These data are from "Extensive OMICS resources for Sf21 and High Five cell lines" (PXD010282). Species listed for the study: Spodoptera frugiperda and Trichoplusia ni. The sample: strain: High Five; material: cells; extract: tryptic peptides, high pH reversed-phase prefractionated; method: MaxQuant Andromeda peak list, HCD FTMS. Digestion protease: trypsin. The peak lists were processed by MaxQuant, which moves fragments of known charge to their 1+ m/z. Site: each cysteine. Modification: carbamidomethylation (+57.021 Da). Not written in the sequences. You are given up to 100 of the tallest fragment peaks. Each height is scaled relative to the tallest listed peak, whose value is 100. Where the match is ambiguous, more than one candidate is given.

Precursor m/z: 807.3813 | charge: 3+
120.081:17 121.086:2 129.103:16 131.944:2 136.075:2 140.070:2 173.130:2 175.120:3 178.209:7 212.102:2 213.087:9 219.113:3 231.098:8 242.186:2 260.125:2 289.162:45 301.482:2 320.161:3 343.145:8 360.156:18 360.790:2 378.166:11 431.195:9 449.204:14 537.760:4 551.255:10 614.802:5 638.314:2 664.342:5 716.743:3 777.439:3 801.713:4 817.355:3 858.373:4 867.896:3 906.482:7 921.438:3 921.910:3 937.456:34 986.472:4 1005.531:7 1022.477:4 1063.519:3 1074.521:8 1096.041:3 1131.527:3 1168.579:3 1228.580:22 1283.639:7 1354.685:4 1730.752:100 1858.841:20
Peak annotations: y1 +R (175.120), y2 +N (289.162), y4 +FD (551.255), y5 +L (664.342), y6 +L (777.439), y7 +C (937.456), y8 +H (1074.521), y8++ (537.760), y9 +G (1131.527), y10 +P (1228.580), y10++ (614.802), y13++ +MNC (817.355), y14 +P (1730.752), y15 +K (1858.841), y16++ +L (986.472), b2 +ET (231.098), b3 +F (378.166), b4 +A (449.204), b2-H2O (213.087), b3-H2O (360.156), b4-H2O (431.195), parent-NH3+++ (801.713), FA internal (219.113), LK internal (242.186), TFA internal (320.161), PMN internal (343.145), F immonium (120.081), F immonium isotope (121.086)
Proposed sequence: ETFALKPMNCPGHCLLFDNR
Confidence: 0.60
Next best: ETFALKPMNCPGHCLIFDNR [0.40]
The sequence fits with Ile and with Leu.
Observed mass: 2419.122 Da